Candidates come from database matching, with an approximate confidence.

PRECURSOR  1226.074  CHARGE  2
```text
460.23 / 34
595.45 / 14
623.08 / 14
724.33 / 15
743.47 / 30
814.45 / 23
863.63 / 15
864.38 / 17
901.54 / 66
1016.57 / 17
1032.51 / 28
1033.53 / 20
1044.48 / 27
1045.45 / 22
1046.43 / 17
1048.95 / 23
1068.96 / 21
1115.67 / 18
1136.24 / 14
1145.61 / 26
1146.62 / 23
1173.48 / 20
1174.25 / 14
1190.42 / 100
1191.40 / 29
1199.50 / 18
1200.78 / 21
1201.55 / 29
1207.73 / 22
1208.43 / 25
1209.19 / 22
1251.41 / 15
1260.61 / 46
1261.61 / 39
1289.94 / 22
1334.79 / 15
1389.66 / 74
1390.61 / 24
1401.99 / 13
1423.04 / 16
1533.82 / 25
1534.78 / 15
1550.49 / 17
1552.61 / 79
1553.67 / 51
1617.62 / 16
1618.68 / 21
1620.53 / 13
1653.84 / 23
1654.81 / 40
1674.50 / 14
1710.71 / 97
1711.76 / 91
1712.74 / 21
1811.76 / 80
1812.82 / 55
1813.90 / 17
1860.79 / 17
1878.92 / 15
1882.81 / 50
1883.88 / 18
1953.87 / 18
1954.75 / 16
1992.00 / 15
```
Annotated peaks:
460.23  y4
743.47  y7
814.45  y8
901.54  y9
1032.51  y10
1145.61  y11
1260.61  y12
1389.66  y13
1552.61  y14
1653.84  y15
1710.71  y16
1811.76  y17
1882.81  y18
1953.87  y19
1550.49  b14
1878.92  b18
1992.00  b19
623.08  b6-NH3
724.33  b7-NH3
1044.48  b10-H2O
1173.48  b11-H2O
1620.53  b15-NH3
1860.79  b18-H2O
1033.53  y10 isotope
1146.62  y11 isotope
1261.61  y12 isotope
1390.61  y13 isotope
1553.67  y14 isotope
1711.76  y16 isotope
1812.82  y17 isotope
1883.88  y18 isotope
1954.75  y19 isotope
Proposed peptides:
1. YGYNAATGTYEDLMSAGIIDPTK: 0.99
Chemical formula: C108H163N25O38S
Calculated mass: 2450.1312 Da
Explained intensity: 62%
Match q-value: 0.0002
Precursor neutral mass: 2450.133 Da

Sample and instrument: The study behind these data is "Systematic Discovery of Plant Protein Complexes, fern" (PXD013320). Source species: Ceratopteris richardii. Sample details: run type: fraction series; material: frond extract; extract: native extract, size exclusion chromatography. Proteins were proteolysed with trypsin. Instrument | Orbitrap Fusion. Low-resolution MS/MS; allow 0.5 m/z on fragment masses.